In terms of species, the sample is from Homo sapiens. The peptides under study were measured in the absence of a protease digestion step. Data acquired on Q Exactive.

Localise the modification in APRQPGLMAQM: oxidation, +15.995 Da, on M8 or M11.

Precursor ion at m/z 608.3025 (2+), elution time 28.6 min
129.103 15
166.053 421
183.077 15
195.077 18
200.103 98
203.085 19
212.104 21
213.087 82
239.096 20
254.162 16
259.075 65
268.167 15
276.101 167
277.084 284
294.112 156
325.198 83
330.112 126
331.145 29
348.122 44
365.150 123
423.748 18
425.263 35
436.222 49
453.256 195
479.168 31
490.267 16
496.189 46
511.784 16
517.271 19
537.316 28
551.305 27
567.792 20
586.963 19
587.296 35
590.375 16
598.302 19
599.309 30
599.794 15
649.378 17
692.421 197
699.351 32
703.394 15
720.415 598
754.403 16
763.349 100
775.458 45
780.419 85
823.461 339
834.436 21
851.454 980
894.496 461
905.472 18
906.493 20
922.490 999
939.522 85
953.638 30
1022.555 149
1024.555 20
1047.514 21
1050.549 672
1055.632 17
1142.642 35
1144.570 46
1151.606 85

Take b8 at 851.454, b9 at 922.490 and b10 at 1050.549: this evidence fits M11 and not M8. So it is M11: APRQPGLMAQM(ox).

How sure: 99%
Marked peaks: y1 (166.053); int. AQ (200.103); int. MA (203.085); int. PR (254.162); int. PGL (268.167); y2-H2O (276.101); y2-NH3 (277.084); y2 (294.112); b3 (325.198); int. MAQ (331.145); y3-NH3 (348.122); y3 (365.150); a4 (425.263); b4 (453.256); y4-NH3 (479.168); y4 (496.189); b10-NH3 2+ (517.271); int. PGLMAQ (598.302); precursor-NH3 2+ (599.794); int. PRQPGL (649.378); a7 (692.421); y7-CH4SO (699.351); b7-NH3 (703.394); b7 (720.415); y7 (763.349); a8 (823.461); b8-NH3 (834.436); b8 (851.454); a9 (894.496); b9-NH3 (905.472); b9 (922.490); a10 (1022.555); y9 (1047.514); b10 (1050.549); y10 (1144.570)